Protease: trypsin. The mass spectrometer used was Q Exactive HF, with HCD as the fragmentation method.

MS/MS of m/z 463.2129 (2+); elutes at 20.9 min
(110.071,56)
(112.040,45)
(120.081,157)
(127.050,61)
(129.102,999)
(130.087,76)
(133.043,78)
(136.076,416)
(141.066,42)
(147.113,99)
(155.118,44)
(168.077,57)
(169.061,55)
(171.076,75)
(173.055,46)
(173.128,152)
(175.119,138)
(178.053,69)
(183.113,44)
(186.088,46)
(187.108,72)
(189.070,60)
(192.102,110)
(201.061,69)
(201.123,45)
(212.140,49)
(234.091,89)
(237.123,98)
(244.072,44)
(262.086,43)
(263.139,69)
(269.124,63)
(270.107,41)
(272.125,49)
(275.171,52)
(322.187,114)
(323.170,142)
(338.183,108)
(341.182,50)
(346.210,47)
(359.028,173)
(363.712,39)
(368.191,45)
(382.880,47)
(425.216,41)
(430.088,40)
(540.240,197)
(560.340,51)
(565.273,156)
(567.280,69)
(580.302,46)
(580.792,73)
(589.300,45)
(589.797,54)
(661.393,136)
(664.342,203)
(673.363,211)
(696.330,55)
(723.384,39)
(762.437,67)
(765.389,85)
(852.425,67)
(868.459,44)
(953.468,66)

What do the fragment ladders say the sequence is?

A neutral mass of 924.411 Da follows from the precursor at m/z 463.2129 with charge 2+.

Reading the y ions from the C-terminus, with water plus a proton (19.018) as the start:
y1 175.119: +156.101 = R
y2 322.187: +147.068 = F
y4 565.273: +243.086 = a gap, perhaps D + Q, or E + N, or G + W
y5 664.342: +99.069 = V
y6 765.389: +101.047 = T
Remaining mass between the last y ion and MH+: 160.03 = C(+57.02)

What the steps support is C(+57.02)TV<243.086>FR; they leave the rest open.

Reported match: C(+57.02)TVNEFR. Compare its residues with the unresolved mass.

243.086: NE, 243.086 by calculation
The whole peptide comes to 924.412 Da, against 924.411 measured.

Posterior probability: 99%
Fragment matches: 120.081 (imm F), 133.043 (a1), 175.119 (y1), 234.091 (a2), 244.072 (b2-H2O), 262.086 (b2), 322.187 (y2), 565.273 (y4), 664.342 (y5), 765.389 (y6)